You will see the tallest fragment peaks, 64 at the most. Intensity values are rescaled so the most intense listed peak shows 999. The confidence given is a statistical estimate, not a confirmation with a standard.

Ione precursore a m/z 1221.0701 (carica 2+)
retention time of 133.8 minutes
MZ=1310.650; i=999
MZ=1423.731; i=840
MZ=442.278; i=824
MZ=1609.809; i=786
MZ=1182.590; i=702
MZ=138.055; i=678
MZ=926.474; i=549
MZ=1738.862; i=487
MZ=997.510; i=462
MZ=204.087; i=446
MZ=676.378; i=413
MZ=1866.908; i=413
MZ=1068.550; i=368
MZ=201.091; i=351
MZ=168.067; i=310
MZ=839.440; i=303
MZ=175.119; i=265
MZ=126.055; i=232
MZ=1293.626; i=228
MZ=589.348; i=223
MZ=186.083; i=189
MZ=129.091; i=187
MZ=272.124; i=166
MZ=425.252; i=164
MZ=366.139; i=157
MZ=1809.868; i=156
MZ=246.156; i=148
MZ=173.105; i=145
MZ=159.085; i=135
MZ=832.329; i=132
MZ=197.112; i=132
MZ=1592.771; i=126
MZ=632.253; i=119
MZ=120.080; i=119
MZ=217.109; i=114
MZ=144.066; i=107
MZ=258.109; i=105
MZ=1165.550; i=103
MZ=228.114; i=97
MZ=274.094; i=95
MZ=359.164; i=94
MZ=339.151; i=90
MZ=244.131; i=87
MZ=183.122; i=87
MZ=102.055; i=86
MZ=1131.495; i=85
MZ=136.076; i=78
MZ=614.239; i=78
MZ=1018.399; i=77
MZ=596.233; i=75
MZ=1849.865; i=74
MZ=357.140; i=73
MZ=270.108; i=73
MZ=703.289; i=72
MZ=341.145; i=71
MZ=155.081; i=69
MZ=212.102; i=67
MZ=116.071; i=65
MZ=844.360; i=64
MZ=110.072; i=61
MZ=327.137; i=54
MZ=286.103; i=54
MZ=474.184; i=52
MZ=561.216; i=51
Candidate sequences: {"AEASSEGAEWLQNAASYSFPVAR": "99%"}
Modifications: none
Calculated mass: 2440.1295 Da
Precursor mass error: -1.6 ppm
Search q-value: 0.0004
Precursor neutral mass: 2440.126 Da
Order not shown by the fragments: A1-A3, S4-E6, P20-V21
Labelled peaks:
- 102.06: Imm-E
- 120.08: Imm-F
- 136.08: Imm-Y
- 175.12: y1
- 244.13: a3
- 246.16: y2
- 258.11: int EGA
- 272.12: b3
- 341.15: b4-H2O
- 425.25: y4-NH3
- 442.28: y4
- 589.35: y5
- 614.24: b7-H2O
- 632.25: b7
- 676.38: y6
- 703.29: b8
- 832.33: b9
- 839.44: y7
- 926.47: y8
- 997.51: y9
- 1068.55: y10
- 1131.50: b11
- 1182.59: y11
- 1293.63: y12-NH3
- 1310.65: y12
- 1423.73: y13
- 1609.81: y14
- 1738.86: y15
- 1866.91: y17

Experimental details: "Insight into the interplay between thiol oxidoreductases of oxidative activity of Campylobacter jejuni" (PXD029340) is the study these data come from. The sample is from Campylobacter jejuni subsp. jejuni 81116. The study characterises the oxidative Dsb disulfide-bond system of Campylobacter jejuni, combining structural and biochemical work on two monomeric DsbA proteins. Comparative proteomics of periplasmic extracts compared wild-type cells with a double mutant lacking DsbA1 and C8J_1298, with three biological replicates each, to identify Dsb substrates. Proteolysis: trypsin. Instrument of acquisition: Q Exactive.